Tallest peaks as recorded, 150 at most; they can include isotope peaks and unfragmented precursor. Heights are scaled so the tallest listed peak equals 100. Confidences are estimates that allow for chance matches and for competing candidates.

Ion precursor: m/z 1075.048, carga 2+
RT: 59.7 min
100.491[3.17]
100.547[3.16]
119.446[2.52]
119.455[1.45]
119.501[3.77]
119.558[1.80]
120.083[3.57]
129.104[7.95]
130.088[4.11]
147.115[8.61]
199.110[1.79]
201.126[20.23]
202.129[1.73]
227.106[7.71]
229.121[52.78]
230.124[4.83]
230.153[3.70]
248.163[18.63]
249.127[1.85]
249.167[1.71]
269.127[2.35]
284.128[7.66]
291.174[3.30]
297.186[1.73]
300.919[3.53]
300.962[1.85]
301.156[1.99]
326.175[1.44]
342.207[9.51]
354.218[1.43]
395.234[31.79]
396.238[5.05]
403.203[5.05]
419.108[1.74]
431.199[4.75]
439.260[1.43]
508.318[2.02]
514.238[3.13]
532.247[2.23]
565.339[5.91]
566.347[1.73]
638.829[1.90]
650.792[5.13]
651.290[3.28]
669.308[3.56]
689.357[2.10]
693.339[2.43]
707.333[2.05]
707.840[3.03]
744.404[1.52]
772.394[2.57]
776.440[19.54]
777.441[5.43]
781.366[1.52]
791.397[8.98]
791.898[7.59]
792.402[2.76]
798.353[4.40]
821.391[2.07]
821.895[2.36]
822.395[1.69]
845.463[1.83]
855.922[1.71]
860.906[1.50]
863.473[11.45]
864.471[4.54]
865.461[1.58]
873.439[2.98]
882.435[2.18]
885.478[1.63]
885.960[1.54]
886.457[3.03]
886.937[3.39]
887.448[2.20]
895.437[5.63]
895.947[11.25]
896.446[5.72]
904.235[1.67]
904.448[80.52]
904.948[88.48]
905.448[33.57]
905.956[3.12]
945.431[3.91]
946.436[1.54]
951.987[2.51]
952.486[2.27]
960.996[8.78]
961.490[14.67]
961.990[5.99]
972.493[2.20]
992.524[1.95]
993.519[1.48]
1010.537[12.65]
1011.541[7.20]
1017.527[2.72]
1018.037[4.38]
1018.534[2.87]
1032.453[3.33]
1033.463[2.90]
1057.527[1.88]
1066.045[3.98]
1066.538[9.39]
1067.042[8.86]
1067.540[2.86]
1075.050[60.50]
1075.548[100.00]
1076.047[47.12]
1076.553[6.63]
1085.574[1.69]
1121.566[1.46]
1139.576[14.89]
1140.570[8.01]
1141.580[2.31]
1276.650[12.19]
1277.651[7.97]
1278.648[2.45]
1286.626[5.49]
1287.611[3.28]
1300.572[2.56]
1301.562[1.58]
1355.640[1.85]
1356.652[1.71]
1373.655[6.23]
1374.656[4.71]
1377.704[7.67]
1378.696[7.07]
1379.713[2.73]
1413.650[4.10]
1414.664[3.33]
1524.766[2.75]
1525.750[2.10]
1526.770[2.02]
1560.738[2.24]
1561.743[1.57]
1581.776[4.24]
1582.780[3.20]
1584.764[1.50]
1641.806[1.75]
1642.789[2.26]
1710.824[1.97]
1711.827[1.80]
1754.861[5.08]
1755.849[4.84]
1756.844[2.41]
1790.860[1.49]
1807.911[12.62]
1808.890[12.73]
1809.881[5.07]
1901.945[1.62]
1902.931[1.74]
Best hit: DLLPEGFTHEFSPNGIFTK (0.99)
Formula: C100H145N23O30
Share of listed intensity explained: 85%
Backbone bonds with an ion: 17 of 18
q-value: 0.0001
Protein: Isoleucine--tRNA ligase (ileS, A0AAW9KAK8)
Organism: Carnobacterium maltaromaticum
Residues the ladder does not order: P13-N14
Assigned peaks: {"120.08": "immonium F", "129.10": "y1-H2O", "130.09": "y1-NH3", "147.12": "y1", "199.11": "PE-CO internal", "201.13": "a2", "202.13": "a2 isotope", "227.11": "PE internal", "229.12": "b2", "230.12": "b2 isotope", "230.15": "y2-H2O", "248.16": "y2", "249.13": "FT internal", "249.17": "y2 isotope", "269.13": "PNG internal", "284.13": "PEG internal", "342.21": "b3", "395.23": "y3", "396.24": "y3 isotope", "431.20": "PEGF internal", "439.26": "b4", "508.32": "y4", "532.25": "PEGFT internal", "565.34": "y5", "566.35": "y5 isotope", "638.83": "y11 2+", "669.31": "PEGFTH internal", "689.36": "y12 2+", "744.40": "a7", "772.39": "b7", "776.44": "y7", "777.44": "y7 isotope", "791.40": "y14 2+", "791.90": "y14 2+ isotope", "792.40": "y14 2+ 2nd isotope", "821.39": "b15 2+", "821.90": "b15 2+ isotope", "822.40": "b15 2+ 2nd isotope", "845.46": "y8-H2O", "855.92": "y15 2+", "863.47": "y8", "864.47": "y8 isotope", "873.44": "b8", "895.44": "y16-H2O 2+", "895.95": "y16-H2O 2+ isotope", "896.45": "y16-H2O 2+ 2nd isotope", "904.45": "y16 2+", "904.95": "y16 2+ isotope", "905.45": "y16 2+ 2nd isotope", "905.96": "y16 2+ 3rd isotope", "951.99": "y17-H2O 2+", "952.49": "y17-H2O 2+ isotope", "961.00": "y17 2+", "961.49": "y17 2+ isotope", "961.99": "y17 2+ 2nd isotope", "992.52": "y9-H2O", "993.52": "y9-H2O isotope", "1010.54": "y9", "1011.54": "y9 isotope", "1017.53": "y18 2+", "1018.04": "y18 2+ isotope", "1018.53": "y18 2+ 2nd isotope", "1066.05": "precursor-H2O 2+", "1066.54": "precursor-NH3 2+", "1067.04": "precursor-NH3 2+ isotope", "1067.54": "precursor-NH3 2+ 2nd isotope", "1075.05": "precursor 2+", "1075.55": "precursor 2+ isotope", "1076.05": "precursor 2+ 2nd isotope", "1076.55": "precursor 2+ 3rd isotope", "1121.57": "y10-H2O", "1139.58": "y10", "1140.57": "y10 isotope", "1141.58": "y10 2nd isotope", "1276.65": "y11", "1277.65": "y11 isotope", "1278.65": "y11 2nd isotope", "1286.63": "b11", "1355.64": "b12-H2O", "1356.65": "b12-H2O isotope", "1373.66": "b12", "1374.66": "b12 isotope", "1377.70": "y12", "1378.70": "y12 isotope", "1524.77": "y13", "1581.78": "y14", "1582.78": "y14 isotope", "1584.76": "b14", "1710.82": "y15", "1711.83": "y15 isotope", "1754.86": "b16", "1790.86": "y16-NH3", "1901.95": "b17"}

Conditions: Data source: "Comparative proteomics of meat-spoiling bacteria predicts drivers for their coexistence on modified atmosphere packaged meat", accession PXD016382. The sample: material: bacterial cells; medium: meat simulation medium; time: exponential growth phase. Proteolysis was carried out with trypsin. The fragmentation method was HCD, and the measurements were made on Q Exactive HF-X.